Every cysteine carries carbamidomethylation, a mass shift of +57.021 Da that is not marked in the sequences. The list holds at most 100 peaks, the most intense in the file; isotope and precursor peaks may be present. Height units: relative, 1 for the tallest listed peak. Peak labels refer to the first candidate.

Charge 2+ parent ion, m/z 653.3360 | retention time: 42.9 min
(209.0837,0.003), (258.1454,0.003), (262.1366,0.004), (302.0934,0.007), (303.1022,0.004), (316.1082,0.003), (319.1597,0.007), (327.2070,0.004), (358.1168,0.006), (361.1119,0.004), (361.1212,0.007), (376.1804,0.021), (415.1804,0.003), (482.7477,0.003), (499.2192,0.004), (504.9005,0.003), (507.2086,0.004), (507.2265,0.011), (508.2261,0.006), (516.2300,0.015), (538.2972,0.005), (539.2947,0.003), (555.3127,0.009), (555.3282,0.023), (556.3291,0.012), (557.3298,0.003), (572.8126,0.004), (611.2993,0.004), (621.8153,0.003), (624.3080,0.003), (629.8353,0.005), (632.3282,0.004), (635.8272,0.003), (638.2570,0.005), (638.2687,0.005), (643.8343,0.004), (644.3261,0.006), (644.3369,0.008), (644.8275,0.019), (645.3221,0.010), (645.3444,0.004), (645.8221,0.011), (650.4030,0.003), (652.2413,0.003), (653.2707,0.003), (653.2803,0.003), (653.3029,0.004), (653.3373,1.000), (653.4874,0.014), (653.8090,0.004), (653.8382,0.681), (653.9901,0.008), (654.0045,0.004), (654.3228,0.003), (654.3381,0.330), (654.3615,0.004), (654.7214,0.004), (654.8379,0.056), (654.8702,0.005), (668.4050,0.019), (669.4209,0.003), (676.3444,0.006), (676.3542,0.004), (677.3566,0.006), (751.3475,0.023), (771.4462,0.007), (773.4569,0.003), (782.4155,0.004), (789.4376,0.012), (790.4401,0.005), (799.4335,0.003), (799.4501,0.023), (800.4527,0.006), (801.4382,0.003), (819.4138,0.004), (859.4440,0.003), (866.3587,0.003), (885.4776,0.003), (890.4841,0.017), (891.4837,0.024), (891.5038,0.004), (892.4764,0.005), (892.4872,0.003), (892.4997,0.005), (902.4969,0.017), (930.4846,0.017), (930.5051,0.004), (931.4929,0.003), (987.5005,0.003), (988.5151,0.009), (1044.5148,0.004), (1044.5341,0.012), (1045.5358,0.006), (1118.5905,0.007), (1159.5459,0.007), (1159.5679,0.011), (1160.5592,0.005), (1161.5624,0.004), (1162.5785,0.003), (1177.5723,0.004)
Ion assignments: y2 = 262.1366; y3 = 319.1597; y4 = 376.1804; y5 = 507.2265; y6 = 638.2687; y7 = 751.3475; y8 = 866.3587; b5 = 555.3282; b6 = 668.4050; b7 = 799.4501; b8 = 930.4846; b9 = 987.5005; b10 = 1044.5341; b11 = 1159.5679; b5-17 = 538.2972; b6-18 = 650.4030; b7-17 = 782.4155; a8 = 902.4969; precursor-18^2+ = 644.3261; precursor-17^2+ = 644.8275; precursor^2+ = 653.3373; y5 isotope = 508.2261; b5 isotope = 556.3291; b5 2nd isotope = 557.3298; precursor^2+ isotope = 653.8382; b7 isotope = 800.4527; b8 isotope = 931.4929; b10 isotope = 1045.5358
Potential peptides: {"RAVLDLMMGGDK": 0.99}
Mods: none
Molecular formula: C54H96N16O17S2
Precursor error: -0.5 ppm
Matched intensity: 72%
Bond coverage: 8 of 11
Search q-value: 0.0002
Source protein: H(2):CoB-CoM heterodisulfide,ferredoxin reductase subunit C (NEF87_001641, A0ABY6HPB4)
Residues: 10-21
Organism: Candidatus Lokiarchaeum
Residues the ladder does not order: R1-L4

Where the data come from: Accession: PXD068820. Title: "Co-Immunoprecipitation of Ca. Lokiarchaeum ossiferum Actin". The material is from Candidatus Lokiarchaeum ossiferum. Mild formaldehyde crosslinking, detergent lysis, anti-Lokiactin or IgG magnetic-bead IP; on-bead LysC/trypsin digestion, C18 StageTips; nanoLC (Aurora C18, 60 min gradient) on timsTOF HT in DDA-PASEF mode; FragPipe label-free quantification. Recorded for this sample: material: formaldehyde-crosslinked cell lysate; treatment: IgG beads (control); extract: immunoprecipitation, on-bead digest. Protein digestion was performed with trypsin. The measurements were made on timsTOF HT.